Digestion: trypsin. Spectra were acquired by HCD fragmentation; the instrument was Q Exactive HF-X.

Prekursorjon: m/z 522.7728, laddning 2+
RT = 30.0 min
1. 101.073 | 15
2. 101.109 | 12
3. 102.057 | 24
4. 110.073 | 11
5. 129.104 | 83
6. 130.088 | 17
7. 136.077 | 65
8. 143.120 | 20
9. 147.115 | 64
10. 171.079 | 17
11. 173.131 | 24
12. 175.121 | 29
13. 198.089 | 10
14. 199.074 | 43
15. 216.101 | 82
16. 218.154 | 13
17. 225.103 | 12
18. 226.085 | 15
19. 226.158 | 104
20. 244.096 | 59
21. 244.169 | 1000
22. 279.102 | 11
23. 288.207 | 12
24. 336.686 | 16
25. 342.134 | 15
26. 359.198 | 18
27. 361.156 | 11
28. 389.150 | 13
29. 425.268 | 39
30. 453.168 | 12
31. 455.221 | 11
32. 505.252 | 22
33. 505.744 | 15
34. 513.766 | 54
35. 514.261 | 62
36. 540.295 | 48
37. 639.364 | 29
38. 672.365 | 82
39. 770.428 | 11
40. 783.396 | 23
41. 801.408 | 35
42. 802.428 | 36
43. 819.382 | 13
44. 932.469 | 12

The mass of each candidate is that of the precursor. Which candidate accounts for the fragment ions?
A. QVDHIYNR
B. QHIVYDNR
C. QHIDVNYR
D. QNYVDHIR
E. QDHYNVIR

QNYVDHIR, candidate D. Matched ions (b and y): 1 for A, 1 for B, 1 for C, 6 for D and 3 for E.

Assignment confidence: 0.99
Peak labels: 136.08 immonium Y, 514.26 precursor-NH3++, 513.77 precursor-H2O++, 540.30 y(4), 425.27 y(3), 802.43 y(6), 639.36 y(5), 175.12 y(1), 505.25 b(4), 226.09 b(2)-NH3, 101.07 a(1), 389.15 b(3)-NH3, 225.10 b(2)-H2O, 288.21 y(2), 110.07 immonium H